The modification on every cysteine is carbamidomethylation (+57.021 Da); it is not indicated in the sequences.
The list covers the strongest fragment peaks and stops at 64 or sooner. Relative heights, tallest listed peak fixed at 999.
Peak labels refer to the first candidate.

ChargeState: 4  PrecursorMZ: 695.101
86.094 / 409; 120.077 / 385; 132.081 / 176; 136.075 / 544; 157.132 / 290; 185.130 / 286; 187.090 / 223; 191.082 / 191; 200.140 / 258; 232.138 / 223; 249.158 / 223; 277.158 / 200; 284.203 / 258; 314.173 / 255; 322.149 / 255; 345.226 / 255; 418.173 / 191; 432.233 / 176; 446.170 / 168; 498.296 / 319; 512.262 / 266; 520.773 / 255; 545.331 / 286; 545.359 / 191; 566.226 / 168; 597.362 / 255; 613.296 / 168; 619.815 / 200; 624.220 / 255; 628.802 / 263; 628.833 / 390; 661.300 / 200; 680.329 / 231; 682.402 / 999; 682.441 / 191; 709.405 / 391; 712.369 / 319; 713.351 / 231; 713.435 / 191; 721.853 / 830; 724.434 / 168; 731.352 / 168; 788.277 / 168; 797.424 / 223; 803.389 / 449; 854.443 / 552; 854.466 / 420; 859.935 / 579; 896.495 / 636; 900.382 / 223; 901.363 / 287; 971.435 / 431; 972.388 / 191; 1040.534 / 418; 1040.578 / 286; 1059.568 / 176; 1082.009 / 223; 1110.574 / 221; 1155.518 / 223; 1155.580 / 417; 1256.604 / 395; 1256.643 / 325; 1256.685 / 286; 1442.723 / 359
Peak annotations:
immonium L/I 86.094
immonium Y 136.075
a2 157.132
b2 185.130
y2 232.138
int YL 277.158
b3 284.203
int VVD 314.173
y3 345.226
b5 498.296
y9-NH3 2+ 512.262
y9 2+ 520.773
y5 545.331
int YWTD 566.226
b6 597.362
y11-H2O 2+ 619.815
y11 2+ 628.802
y6 682.402
y12 2+ 721.853
y7 797.424
y13 2+ 803.389
y8 854.443
y14 2+ 859.935
b9 896.495
y9 1040.534
b10 1059.568
y18-H2O 2+ 1082.009
y10 1155.580
y11 1256.604
Peptide call: ALVVDVQNGYLYWTDWGDHSLIGR, near certain, 99%
Theoretical neutral mass: 2776.3609 Da
Intensity explained: 55%
Cleavages seen: 17 of 23
Organism: Homo sapiens
Neutral mass: 2776.375 Da
Order not fixed by the main ion series: A1-L2, V4-D5, Q7-G9, S20-L21, G23-R24

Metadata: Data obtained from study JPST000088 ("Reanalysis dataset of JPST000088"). Sample species: Homo sapiens. Cleavage enzyme: trypsin. The data come from TripleTOF 5600.